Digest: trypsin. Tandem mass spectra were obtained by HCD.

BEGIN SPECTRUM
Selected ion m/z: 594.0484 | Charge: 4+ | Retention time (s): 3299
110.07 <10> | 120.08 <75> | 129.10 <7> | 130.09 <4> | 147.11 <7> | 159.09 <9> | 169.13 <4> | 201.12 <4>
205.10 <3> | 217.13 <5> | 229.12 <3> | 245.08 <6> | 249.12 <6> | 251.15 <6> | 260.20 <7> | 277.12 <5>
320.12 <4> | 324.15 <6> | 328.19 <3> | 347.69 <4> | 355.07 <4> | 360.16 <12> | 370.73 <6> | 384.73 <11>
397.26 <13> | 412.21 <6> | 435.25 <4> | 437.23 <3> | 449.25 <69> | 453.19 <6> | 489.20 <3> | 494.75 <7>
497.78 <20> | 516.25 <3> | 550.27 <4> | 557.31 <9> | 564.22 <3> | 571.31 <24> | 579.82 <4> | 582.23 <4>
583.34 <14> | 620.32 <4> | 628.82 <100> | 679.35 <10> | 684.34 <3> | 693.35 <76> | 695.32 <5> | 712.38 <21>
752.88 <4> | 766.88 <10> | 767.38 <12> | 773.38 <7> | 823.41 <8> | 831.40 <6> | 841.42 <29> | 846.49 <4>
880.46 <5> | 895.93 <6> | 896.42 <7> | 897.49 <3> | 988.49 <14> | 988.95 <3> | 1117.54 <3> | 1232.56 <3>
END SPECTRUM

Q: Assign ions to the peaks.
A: H immonium = 110.07; F immonium = 120.08; y1-H2O = 129.10; y1-NH3 = 130.09; y1 = 147.11; W immonium = 159.09; internal VE-CO = 201.12; internal VE = 229.12; internal DE = 245.08; internal EF-CO = 249.12; internal HL = 251.15; y2 = 260.20; internal EF = 277.12; internal WH = 324.15; b5(2+) = 328.19; y5-H2O(2+) = 347.69; internal PFD = 360.16; b6(2+) = 384.73; y3 = 397.26; y6-H2O(2+) = 412.21; internal WHL = 437.23; b7(2+) = 449.25; internal EWH = 453.19; internal EPFD = 489.20; y7(2+) = 494.75; b8(2+) = 497.78; y8-H2O(2+) = 550.27; b9(2+) = 571.31; internal EEWH = 582.23; y4 = 583.34; b10-NH3(2+) = 620.32; b10(2+) = 628.82; b11-H2O(2+) = 684.34; b11(2+) = 693.35; y5 = 712.38; b12(2+) = 766.88; b12(2+) M+1 = 767.38; y6-H2O = 823.41; b13(2+) = 831.40; y6 = 841.42; b7-NH3 = 880.46; b14(2+) = 895.93; b14(2+) M+1 = 896.42; b7 = 897.49; y7 = 988.49; b15(2+) = 988.95; y8 = 1117.54; y9 = 1232.56

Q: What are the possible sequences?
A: RRVENIEPFDEFEEWHLK
Conf.: 99%

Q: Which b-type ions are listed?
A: b5, b6, b7, b8, b9, b10, b11, b12, b13, b14 and b15.

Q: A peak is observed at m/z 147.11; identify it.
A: The signal at m/z 147.11 is annotated y1: the last residue (K), charge 1+.